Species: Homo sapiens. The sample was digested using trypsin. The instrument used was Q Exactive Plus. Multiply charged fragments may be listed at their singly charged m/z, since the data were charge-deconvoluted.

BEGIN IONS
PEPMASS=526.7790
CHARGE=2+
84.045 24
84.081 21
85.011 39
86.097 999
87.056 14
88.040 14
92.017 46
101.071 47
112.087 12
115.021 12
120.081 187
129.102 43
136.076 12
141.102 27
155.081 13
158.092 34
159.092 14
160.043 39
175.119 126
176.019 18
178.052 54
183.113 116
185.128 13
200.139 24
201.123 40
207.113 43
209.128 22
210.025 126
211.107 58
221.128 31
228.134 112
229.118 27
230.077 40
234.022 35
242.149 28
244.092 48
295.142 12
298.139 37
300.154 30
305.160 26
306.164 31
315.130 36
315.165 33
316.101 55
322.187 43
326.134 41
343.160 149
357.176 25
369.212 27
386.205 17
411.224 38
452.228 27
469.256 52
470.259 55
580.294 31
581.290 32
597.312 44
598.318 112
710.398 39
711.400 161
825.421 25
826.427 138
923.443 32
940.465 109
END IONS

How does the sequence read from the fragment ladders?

From precursor m/z 526.7790 and charge 2+, the neutral mass comes to 1051.543 Da.

y series read C-terminus first; origin at water plus a proton (19.018):
y1 175.119: +156.101 = R
y2 322.187: +147.068 = F
y3 469.256: +147.069 = F
y4 597.312: +128.056 = Q
y5 710.398: +113.086 = L/I
y6 825.421: +115.023 = D
Last y ion to MH+: 227.13 = a mass that would fit A + R, or L/I + N, or Q + V

b ladder as read from the N-terminus, with a proton (1.007) as the base:
b2 228.134: +227.127 = a mass that would fit A + R, or L/I + N, or Q + V
b3 343.160: +115.026 = D

Reading, N- to C-terminus: [227.127 Da]DLQFFR (unresolved stretches are given as masses). L = Leu or Ile.

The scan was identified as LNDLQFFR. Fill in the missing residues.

The gap of 227.127 is LN, calculated 227.127.
Its calculated mass is 1051.545 Da, and the precursor gives 1051.543.

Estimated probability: 0.99
Labelled peaks: 84.045 [Q-NH3 immonium], 86.097 [L/I immonium], 87.056 [N immonium], 88.040 [D immonium], 101.071 [Q immonium], 112.087 [R-NH3 immonium], 120.081 [F immonium], 158.092 [y1-NH3], 175.119 [y1], 200.139 [a2], 201.123 [internal DL-CO], 211.107 [b2-NH3], 228.134 [b2], 229.118 [internal DL], 230.077 [internal ND], 242.149 [internal LQ], 295.142 [internal FF], 305.160 [y2-NH3], 315.165 [a3], 322.187 [y2], 326.134 [b3-NH3], 343.160 [b3], 357.176 [internal DLQ], 452.228 [y3-NH3], 469.256 [y3], 597.312 [y4], 710.398 [y5], 825.421 [y6]